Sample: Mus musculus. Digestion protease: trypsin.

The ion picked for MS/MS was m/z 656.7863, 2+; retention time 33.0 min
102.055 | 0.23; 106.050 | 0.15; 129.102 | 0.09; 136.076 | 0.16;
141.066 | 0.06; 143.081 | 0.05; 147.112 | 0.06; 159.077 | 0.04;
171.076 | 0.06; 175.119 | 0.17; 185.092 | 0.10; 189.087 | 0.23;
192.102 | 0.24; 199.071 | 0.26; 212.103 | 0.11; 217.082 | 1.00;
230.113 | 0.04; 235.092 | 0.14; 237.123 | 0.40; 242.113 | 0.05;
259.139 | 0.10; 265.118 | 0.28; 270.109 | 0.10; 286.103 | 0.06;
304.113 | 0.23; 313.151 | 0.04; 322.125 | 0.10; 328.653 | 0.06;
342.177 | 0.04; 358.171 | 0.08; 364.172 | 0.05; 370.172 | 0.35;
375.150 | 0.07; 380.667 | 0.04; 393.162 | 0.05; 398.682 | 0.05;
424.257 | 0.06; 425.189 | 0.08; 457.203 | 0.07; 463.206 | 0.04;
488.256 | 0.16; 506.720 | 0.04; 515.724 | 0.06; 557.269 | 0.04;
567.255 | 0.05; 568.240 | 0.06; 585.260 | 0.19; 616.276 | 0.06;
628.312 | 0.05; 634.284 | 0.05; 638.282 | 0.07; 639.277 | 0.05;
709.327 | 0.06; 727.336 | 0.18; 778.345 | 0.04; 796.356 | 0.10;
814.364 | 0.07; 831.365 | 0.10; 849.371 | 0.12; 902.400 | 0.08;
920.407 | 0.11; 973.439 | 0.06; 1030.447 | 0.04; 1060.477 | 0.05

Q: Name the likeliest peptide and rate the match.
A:
#1 YTPSGQSGAAASES: high, 99%

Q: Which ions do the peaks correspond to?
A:
ion	m/z
imm E	102.055
y1	106.050
imm Y	136.076
internal AS-H2O	141.066
internal AA	143.081
internal AS	159.077
internal PS	185.092
internal AAS-H2O	212.103
y2-H2O	217.082
internal AAS	230.113
y2	235.092
a2	237.123
internal PSG	242.113
b2	265.118
y3-H2O	304.113
y3	322.125
internal PSGQ	370.172
y4-H2O	375.150
y4	393.162
internal PSGQS	457.203
b6-H2O	616.276
b6	634.284
b8	778.345
b9-H2O	831.365
b9	849.371
b10-H2O	902.400
b10	920.407
b11-H2O	973.439
y12-H2O	1030.447
b12-H2O	1060.477

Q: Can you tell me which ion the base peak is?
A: m/z 217.082 is y2-H2O: the last 2 residues (ES), charge 1+ after loss of water.

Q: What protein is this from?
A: Fructose-bisphosphate aldolase A (Aldoa, P05064), residues 343 to 356.

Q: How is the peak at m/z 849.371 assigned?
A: At m/z 849.371: b9, corresponding to the first 9 residues (YTPSGQSGA), charge 1+.

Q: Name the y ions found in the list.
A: y1, y2, y3 and y4.